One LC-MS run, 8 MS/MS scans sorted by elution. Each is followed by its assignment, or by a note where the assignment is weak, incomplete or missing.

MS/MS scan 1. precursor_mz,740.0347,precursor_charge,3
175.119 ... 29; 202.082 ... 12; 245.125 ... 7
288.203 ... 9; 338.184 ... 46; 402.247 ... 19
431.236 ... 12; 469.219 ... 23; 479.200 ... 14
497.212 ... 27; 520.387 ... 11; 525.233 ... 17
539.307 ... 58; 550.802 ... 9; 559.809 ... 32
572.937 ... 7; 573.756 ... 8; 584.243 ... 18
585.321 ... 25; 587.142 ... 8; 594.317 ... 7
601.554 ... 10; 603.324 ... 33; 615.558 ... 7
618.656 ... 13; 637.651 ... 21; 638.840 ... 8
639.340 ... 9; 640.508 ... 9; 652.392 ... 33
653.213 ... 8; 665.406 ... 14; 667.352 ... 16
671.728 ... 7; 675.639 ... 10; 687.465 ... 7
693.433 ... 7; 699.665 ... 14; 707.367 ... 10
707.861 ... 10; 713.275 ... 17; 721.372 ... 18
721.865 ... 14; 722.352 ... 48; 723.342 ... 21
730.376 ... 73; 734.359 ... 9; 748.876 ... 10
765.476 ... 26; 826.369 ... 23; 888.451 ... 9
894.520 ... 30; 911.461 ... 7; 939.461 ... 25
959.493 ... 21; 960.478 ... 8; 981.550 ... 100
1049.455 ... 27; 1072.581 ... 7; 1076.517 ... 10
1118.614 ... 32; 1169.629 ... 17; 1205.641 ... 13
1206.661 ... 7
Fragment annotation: {"y1": 175.119, "y7": 888.451, "y8": 959.493, "y9": 1072.581, "y10": 1169.629, "y10^2": 585.321, "y13^2": 748.876, "b6": 722.352, "b9": 1049.455, "b9^2": 525.233, "b10^2": 573.756, "b13^2": 723.342, "p-NH3^3": 734.359}
Peptide call: HEKPTD(+14.02)PDDPLADQNIKDR
Chance of being right: 0.15
Close rivals: HE(+14.02)KPTDPDDPLADQNIKDR, probability 0.10; HEK(+14.02)PTDPDDPLADQNIKDR, probability 0.10
The site of the modification is ambiguous.

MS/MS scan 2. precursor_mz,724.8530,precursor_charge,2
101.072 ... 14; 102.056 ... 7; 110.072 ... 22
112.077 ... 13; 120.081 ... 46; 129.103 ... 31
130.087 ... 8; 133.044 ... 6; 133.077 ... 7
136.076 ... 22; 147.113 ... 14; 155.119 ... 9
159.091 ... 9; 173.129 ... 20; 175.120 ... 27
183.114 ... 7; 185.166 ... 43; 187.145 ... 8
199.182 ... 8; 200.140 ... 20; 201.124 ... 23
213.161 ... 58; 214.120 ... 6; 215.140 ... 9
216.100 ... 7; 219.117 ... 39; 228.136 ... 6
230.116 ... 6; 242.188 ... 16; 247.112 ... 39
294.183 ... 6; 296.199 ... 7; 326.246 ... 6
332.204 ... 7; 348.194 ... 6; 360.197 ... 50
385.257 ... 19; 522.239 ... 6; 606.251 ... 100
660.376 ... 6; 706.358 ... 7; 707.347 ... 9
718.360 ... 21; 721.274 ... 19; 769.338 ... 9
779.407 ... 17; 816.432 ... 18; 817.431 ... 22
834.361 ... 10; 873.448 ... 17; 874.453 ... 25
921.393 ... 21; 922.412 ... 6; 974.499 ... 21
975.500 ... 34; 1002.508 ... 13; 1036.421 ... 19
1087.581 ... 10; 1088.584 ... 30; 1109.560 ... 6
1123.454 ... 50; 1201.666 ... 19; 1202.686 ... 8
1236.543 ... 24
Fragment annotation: {"y1": 175.120, "y4": 606.251, "y5": 721.274, "y6": 834.361, "y7": 921.393, "y8": 1036.421, "y9": 1123.454, "y10": 1236.543, "b2": 213.161, "b3": 326.246, "a2": 185.166, "C(cam) immonium": 133.044}
Peptide call: VLISDSLDPC(+71.04)C(+57.02)R
Chance of being right: 0.75

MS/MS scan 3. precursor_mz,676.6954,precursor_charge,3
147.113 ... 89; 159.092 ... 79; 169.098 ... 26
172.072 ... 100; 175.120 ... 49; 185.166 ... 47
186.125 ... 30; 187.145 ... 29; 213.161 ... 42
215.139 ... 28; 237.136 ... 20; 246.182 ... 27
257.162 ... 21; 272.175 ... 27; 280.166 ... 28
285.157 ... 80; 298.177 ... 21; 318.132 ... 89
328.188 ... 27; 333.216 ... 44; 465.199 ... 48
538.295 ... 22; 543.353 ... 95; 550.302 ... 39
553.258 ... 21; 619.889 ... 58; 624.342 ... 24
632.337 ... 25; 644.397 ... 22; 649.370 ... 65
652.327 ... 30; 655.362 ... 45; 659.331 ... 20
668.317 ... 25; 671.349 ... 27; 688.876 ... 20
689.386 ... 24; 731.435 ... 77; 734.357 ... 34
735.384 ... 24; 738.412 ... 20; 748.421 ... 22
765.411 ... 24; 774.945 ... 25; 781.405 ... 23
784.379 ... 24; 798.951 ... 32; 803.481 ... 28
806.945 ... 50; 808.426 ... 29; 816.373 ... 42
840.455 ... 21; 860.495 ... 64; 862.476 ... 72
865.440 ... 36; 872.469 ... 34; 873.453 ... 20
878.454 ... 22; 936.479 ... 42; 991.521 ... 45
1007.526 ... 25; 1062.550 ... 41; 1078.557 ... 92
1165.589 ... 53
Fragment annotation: {"y1": 147.113, "y2": 246.182, "y3": 333.216, "y5": 543.353, "y6": 644.397, "y7": 731.435, "y10": 1078.557, "y11^2": 632.337, "y12^2": 688.876, "y13^2": 738.412, "y14^2": 806.945, "y15^2": 872.469, "b2": 172.072, "b3": 285.157, "b5": 553.258, "b6": 652.327, "b7": 765.411, "y4-NH3^2": 215.139, "y14-CH4SO^2": 774.945, "b13-H2O^2": 734.357, "a3": 257.162, "p-CH4SO^3": 655.362, "internal-PLS-H2O": 280.166, "internal-PLS": 298.177}
Peptide call: GNLMHVLK(+57.02)AEM(+15.99)STPLSVK
Chance of being right: 0.70

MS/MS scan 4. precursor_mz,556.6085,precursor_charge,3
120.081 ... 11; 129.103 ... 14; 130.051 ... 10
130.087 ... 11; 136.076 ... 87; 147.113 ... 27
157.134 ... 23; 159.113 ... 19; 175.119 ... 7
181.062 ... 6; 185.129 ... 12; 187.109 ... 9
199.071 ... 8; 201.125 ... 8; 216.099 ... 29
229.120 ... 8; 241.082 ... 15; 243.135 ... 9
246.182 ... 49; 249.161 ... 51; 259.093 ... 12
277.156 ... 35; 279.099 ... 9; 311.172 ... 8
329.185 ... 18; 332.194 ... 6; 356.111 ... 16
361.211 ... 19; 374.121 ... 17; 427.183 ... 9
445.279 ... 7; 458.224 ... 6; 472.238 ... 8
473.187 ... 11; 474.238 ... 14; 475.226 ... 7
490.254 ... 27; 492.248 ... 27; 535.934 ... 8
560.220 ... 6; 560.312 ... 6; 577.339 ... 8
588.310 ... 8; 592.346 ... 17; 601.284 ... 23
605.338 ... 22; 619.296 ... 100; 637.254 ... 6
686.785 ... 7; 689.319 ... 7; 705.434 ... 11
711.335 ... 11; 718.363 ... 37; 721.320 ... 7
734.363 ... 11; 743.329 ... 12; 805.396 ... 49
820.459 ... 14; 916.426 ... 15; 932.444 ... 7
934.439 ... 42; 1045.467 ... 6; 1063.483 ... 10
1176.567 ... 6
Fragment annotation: {"y1": 147.113, "y2": 246.182, "y3": 361.211, "y4": 490.254, "y5": 619.296, "y6": 718.363, "y7": 805.396, "y8": 934.439, "y9": 1063.483, "y10": 1176.567, "b2": 277.156, "b4": 492.248, "b5": 605.338, "y1-H2O": 129.103, "y1-NH3": 130.087, "y4-H2O": 472.238, "y5-H2O": 601.284, "y8-H2O": 916.426, "y9-H2O": 1045.467, "b4-H2O": 474.238, "b4-NH3": 475.226, "b5-NH3": 588.310, "b8-H2O": 932.444, "a2": 249.161, "a5": 577.339, "internal-SV-CO": 159.113, "internal-SV": 187.109, "internal-LS": 201.125, "internal-SQ": 216.099, "internal-VE": 229.120, "internal-EE-H2O": 241.082, "internal-LE": 243.135, "internal-EE": 259.093, "internal-LSQ-H2O": 311.172, "internal-LSQ": 329.185, "internal-EED-H2O": 356.111, "internal-EED": 374.121, "internal-SQLE": 458.224, "internal-VEED": 473.187, "Y immonium": 136.076}
Peptide call: YLSQLEESVEEDVK
Chance of being right: 0.99
Elemental formula: C72H114N16O29
Backbone bonds with an ion: 11 of 13
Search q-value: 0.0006
Taxon: Homo sapiens

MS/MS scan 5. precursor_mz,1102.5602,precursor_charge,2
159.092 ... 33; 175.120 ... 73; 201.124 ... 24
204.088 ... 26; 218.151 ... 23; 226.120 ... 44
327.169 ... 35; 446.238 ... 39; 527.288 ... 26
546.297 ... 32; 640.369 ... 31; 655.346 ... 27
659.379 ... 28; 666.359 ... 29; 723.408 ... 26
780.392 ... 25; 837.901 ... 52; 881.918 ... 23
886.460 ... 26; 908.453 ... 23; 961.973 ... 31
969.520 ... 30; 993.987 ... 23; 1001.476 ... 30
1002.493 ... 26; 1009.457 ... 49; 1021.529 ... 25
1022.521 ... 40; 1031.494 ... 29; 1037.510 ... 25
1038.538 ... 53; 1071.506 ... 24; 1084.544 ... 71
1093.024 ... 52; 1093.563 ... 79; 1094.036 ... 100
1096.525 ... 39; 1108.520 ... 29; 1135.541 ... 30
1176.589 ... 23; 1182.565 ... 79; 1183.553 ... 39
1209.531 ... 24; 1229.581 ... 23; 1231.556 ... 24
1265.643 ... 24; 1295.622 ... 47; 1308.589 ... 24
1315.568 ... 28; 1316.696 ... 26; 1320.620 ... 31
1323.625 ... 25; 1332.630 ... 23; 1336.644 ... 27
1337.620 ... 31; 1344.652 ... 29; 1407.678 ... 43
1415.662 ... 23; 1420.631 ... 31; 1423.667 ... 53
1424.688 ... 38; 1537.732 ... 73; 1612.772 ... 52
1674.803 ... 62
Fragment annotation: {"y1": 175.120, "y4": 546.297, "y5": 659.379, "y8": 1022.521, "y9": 1182.565, "y10": 1295.622, "y11": 1423.667, "y12": 1537.732, "y13": 1674.803, "y13^2": 837.901, "b2": 201.124, "b6": 666.359, "b7": 780.392, "b8": 908.453, "b9": 1021.529, "b12": 1415.662, "p-H2O^2": 1093.024}
Peptide call: SIQSLHNQIC(+57.02)SFEIEIER isolated at M+1
Chance of being right: 0.99
Elemental formula: C94H151N27O32S
Backbone bonds with an ion: 11 of 17
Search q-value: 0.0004
Taxon: Homo sapiens

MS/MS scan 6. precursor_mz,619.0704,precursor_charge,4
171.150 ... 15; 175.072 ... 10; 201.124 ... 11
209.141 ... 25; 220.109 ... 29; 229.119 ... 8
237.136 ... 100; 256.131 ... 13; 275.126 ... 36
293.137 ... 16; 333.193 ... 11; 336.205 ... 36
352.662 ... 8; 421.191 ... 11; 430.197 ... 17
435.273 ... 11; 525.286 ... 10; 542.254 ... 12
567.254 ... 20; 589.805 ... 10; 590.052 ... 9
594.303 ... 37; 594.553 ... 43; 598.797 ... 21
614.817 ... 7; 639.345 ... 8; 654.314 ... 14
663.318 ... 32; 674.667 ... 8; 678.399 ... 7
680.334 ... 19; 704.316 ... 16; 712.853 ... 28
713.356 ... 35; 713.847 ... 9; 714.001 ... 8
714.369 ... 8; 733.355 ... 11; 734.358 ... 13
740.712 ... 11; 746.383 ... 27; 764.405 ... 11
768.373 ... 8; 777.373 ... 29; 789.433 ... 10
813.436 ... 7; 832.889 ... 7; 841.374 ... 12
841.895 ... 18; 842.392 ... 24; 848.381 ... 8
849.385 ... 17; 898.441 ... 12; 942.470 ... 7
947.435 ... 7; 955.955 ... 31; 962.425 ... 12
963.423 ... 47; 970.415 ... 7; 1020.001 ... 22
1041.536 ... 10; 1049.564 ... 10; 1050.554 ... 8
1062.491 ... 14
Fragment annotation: none
Peptide call: unassigned

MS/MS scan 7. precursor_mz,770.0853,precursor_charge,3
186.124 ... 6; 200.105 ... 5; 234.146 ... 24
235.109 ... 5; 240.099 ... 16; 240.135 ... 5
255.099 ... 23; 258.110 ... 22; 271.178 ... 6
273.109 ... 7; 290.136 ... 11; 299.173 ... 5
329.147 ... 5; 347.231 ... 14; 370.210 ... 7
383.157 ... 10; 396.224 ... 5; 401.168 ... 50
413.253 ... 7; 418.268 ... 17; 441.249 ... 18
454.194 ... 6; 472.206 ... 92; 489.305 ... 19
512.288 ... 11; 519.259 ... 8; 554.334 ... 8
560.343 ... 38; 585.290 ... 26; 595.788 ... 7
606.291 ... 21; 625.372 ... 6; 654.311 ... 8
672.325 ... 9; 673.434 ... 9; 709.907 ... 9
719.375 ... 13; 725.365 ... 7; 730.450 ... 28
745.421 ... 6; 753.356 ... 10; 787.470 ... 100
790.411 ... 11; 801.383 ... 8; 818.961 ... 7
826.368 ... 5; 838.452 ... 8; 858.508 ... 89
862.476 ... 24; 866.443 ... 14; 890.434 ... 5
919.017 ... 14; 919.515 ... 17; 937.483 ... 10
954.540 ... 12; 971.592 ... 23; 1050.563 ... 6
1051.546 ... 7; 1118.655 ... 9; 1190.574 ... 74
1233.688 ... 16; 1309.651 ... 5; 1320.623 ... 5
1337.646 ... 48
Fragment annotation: none
Peptide call: unknown

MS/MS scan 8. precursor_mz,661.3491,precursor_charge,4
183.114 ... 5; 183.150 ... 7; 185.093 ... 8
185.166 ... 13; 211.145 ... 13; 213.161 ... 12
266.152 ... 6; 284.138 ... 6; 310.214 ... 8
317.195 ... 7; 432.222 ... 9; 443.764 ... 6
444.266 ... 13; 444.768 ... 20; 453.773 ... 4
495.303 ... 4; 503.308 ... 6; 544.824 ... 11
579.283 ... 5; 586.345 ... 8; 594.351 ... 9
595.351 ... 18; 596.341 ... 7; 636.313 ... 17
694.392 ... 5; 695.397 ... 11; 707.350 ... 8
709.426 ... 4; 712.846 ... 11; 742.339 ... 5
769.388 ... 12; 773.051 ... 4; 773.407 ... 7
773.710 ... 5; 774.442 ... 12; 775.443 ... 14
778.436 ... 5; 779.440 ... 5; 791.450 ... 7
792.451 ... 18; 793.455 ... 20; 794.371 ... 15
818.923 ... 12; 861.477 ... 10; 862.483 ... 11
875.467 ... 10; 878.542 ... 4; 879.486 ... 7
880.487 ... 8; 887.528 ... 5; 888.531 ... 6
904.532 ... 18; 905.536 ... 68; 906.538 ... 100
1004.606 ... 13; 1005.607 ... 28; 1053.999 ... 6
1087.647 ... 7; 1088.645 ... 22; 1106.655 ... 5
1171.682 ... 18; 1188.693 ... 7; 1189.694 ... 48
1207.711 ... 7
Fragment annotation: {"y3": 317.195, "y4": 432.222, "y6": 636.313, "y7": 707.350, "y19^2": 1053.999, "b2": 213.161, "a2": 185.166}
Peptide call: LVLPIAYEFNPELVLVSAGFDAAR, carrying a calcium ion in place of two protons (+37.947 Da) at an undetermined site
Chance of being right: 0.40

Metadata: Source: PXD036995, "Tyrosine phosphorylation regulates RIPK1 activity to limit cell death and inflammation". Sampled organism(s): Homo sapiens. The sample: strain: HEK293T; material: cells; genotype: overexpression of Flag-tagged human RIPK1; treatment: anti-Flag pull-down of Flag-RIPK1; extract: anti-Flag immunoprecipitate, in-gel tryptic digest. The proteins were cleaved with trypsin. Instrument: Orbitrap Fusion (fragmentation by HCD).